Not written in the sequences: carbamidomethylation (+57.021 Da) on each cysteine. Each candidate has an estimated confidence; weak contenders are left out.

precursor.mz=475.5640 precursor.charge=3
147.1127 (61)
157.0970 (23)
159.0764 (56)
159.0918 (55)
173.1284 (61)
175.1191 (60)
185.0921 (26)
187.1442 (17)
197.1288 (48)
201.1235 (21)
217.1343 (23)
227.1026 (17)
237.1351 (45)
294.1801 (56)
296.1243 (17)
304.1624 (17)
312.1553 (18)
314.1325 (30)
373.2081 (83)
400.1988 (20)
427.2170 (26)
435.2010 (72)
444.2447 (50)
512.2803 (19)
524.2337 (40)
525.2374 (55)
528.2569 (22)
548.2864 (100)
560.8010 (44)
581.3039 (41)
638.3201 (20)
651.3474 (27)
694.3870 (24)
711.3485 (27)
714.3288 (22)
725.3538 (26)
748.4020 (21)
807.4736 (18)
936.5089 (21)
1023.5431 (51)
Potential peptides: {"VHYQWYLMER": "99%"}
Chemical formula: C67H93N17O16S | Precursor error: -0.4 ppm | Intensity explained: 30% | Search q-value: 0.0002 | Neutral mass: 1423.670 Da | Residues the ladder does not order: V1-H2
Peak annotations: y1 175.12, y2 304.16, y3 435.20, y4 548.29, y5 711.35, b2 237.14, b3 400.20, b4 528.26, b5 714.33, immonium W 159.09

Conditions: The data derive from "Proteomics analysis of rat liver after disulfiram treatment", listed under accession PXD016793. This sample is of Rattus norvegicus origin. Liver homogenized in sodium deoxycholate buffer, reduced/alkylated (TCEP, chloroacetamide), trypsin digested, SDB-RPS StageTip cleanup; nanoLC C18 120 min gradient, Q Exactive HF-X DDA top20 HCD positive mode; MaxQuant LFQ. Recorded for this sample: strain: Sprague-Dawley; material: liver; treatment: none (standard diet alone); dose: 0 mg/kg body weight; medium: standard diet; time: 12 weeks. Digestion was done with trypsin. The experiment used HCD for fragmentation.